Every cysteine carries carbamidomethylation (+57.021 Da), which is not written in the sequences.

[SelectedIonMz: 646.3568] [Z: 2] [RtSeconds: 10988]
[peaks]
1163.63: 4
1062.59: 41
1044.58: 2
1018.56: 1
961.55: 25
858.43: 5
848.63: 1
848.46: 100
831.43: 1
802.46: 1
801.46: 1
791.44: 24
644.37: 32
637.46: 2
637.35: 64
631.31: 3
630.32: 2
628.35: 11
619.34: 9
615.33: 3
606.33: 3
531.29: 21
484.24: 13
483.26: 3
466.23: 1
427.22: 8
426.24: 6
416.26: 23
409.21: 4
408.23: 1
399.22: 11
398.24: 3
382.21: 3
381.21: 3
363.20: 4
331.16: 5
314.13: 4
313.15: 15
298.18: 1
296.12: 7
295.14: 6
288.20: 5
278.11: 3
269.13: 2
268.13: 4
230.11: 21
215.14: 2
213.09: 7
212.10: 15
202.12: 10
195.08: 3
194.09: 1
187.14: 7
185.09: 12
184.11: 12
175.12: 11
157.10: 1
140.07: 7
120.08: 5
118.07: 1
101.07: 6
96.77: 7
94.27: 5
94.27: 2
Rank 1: QTTLGFIDQLR
Estimated confidence: almost certain, 99%
Molecular formula: C57H94N16O18
Calculated monoisotopic mass: 1290.6932 Da
Precursor mass error: +4.5 ppm
Bonds covered: 9 of 10
Precursor neutral mass: 1290.699 Da
Order not fixed by the main ion series: Q1-T2
What each peak is:
101.07	a1
120.08	imm(F)
175.12	y1
187.14	internal TL-CO
202.12	a2
212.10	b2-H2O
213.09	b2-NH3
215.14	internal TL
230.11	b2
288.20	y2
313.15	b3-H2O
314.13	b3-NH3
331.16	b3
416.26	y3
426.24	b4-H2O
427.22	b4-NH3
483.26	b5-H2O
484.24	b5-NH3
531.29	y4
630.32	b6-H2O
631.31	b6-NH3
637.35	precursor-H2O++
644.37	y5
791.44	y6
831.43	y7-NH3
848.46	y7
858.43	b8-H2O
961.55	y8
1044.58	y9-H2O
1062.59	y9

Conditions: Digested with trypsin. These are HCD spectra acquired on Q Exactive.